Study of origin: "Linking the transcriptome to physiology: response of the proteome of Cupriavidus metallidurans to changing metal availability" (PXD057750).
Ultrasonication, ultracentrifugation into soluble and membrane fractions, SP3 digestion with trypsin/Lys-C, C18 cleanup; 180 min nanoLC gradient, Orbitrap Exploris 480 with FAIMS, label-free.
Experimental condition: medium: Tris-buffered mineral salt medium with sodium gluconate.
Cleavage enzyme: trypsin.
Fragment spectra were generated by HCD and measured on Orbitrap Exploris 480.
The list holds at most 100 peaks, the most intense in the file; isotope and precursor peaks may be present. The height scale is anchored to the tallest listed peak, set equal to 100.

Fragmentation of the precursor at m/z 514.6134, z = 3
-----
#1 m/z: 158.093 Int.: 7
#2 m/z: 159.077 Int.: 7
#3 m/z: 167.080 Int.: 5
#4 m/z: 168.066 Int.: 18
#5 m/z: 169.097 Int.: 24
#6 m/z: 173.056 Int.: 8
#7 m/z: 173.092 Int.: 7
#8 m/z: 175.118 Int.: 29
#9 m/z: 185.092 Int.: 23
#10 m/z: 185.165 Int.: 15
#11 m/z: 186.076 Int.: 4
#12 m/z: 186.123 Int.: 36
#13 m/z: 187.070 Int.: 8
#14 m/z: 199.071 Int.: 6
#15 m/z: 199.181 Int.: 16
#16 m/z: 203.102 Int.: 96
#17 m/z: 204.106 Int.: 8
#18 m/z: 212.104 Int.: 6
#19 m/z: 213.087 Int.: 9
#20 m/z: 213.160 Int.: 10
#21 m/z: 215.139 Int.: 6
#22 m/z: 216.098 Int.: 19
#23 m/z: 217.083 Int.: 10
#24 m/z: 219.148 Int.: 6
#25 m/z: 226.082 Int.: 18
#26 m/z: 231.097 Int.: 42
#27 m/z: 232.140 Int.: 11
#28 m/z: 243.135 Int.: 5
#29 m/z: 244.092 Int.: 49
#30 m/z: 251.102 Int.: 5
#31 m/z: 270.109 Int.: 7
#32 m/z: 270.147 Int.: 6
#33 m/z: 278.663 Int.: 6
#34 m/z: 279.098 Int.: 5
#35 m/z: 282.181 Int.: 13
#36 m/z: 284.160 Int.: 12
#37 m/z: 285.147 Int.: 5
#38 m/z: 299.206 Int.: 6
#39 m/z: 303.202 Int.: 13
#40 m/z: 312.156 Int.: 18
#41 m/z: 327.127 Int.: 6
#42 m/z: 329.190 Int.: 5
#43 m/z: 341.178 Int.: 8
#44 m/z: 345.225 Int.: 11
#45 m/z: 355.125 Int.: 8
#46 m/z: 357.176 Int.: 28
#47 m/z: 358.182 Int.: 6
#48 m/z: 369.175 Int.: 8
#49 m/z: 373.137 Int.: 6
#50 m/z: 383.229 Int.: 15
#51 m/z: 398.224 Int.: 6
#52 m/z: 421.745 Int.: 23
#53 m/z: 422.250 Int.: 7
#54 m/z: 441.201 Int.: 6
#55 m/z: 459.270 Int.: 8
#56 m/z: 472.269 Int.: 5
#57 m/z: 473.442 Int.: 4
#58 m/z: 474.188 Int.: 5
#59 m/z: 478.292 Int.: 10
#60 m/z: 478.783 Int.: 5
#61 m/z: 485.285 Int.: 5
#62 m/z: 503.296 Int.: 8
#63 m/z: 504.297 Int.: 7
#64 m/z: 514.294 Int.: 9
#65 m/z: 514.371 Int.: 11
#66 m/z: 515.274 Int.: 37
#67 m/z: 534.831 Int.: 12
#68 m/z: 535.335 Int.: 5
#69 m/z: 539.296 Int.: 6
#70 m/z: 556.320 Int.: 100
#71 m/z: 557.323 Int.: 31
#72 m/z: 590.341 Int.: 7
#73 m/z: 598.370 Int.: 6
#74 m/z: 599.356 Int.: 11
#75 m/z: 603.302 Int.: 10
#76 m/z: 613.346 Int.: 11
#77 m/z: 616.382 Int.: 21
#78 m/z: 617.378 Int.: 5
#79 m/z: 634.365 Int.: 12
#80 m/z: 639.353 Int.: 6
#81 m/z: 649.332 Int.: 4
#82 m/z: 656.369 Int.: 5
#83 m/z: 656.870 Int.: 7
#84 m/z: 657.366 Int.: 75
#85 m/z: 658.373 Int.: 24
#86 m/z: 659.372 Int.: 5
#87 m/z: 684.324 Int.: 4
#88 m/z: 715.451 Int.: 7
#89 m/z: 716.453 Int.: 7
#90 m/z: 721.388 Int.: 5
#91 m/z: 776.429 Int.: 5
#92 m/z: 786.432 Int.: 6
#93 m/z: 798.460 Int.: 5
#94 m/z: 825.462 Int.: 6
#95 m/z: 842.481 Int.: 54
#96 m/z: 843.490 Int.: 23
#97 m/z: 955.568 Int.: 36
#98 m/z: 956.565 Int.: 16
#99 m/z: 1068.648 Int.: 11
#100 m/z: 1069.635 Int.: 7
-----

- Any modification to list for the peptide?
  Affirmative: carbamidomethylation on K7.

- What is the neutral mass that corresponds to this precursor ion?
  1540.818 Da = 3 × (m/z − 1.00728).

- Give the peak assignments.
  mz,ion
175.118,y_1 +R
232.140,y_2 +G
345.225,y_3 +L
459.270,y_4 +N
556.320,y_5 +P
278.663,y_5++
657.366,y_6 +T
329.190,y_6++
842.481,y_7 +K[Carbamidomethyl]
421.745,y_7++
955.568,y_8 +L
478.292,y_8++
1068.648,y_9 +L
534.831,y_9++
599.356,y_10++ +E
656.369,y_11++ +N
231.097,b_2 +TE
474.188,b_4 +NE
158.093,y_1-NH3
539.296,y_5-NH3
270.147,y_5-NH3++
639.353,y_6-H2O
825.462,y_7-NH3
590.341,y_10-H2O++
213.087,b_2-H2O
327.127,b_3-H2O
203.102,a_2
212.104,int PN
215.139,int EL-CO
216.098,int EN-CO
226.082,int EN-H2O
243.135,int EL
244.092,int EN
299.206,int LK[Carbamidomethyl]
355.125,int ENE-H2O
357.176,int NEL
373.137,int ENE
204.106,a_2 M+1
358.182,int NEL M+1
422.250,y_7++ M+1
535.335,y_9++ M+1
557.323,y_5 M+1
656.870,y_11++ M+1
658.373,y_6 M+1
659.372,y_6 M+2
843.490,y_7 M+1
956.565,y_8 M+1

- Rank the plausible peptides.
  TENELLK[Carbamidomethyl]TPNLGR
ID confidence: 90%
Not ruled out: none

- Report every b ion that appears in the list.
  b2 and b4.

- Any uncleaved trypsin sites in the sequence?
  Zero missed sites.

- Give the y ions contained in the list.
  y1, y2, y3, y4, y5, y6, y7, y8, y9, y10 and y11.